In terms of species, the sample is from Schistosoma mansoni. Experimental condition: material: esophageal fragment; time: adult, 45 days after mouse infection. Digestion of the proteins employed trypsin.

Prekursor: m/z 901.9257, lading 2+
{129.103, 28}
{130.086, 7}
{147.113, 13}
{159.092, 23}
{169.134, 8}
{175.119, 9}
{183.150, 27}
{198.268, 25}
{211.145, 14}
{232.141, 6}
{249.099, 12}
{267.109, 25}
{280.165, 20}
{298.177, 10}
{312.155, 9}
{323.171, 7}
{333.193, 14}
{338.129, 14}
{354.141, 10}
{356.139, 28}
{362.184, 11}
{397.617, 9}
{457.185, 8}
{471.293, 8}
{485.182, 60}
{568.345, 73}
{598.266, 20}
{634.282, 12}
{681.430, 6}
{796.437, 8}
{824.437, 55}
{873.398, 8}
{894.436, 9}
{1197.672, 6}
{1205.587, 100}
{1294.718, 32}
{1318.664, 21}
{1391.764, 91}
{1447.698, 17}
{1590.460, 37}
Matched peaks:
| m/z | ion |
|---|---|
| 147.11 | y1+ +K |
| 333.19 | y2+ +W |
| 634.28 | y5+ +GDE |
| 894.44 | y7+ +FL |
| 1205.59 | y10+ +PVD |
| 1318.66 | y11+ +L |
| 356.14 | b3+ +MSH |
| 485.18 | b4+ +E |
| 598.27 | b5+ +L |
| 129.10 | y1-H2O+ |
| 130.09 | y1-NH3+ |
| 338.13 | b3-H2O+ |
| 457.19 | a4+ |
| 312.16 | internal-PVD |
| 354.14 | internal-SHE |
| 159.09 | immonium W |
Candidate sequences:
  MSHELPVDFLGDEWK: 99%
Chemical formula: C82H119N19O25S
Monoisotopic mass: 1801.8345 Da
Error: +1.3 ppm
Explained intensity: 42%
Cleavages seen: 7 of 14
Measured neutral mass: 1801.837 Da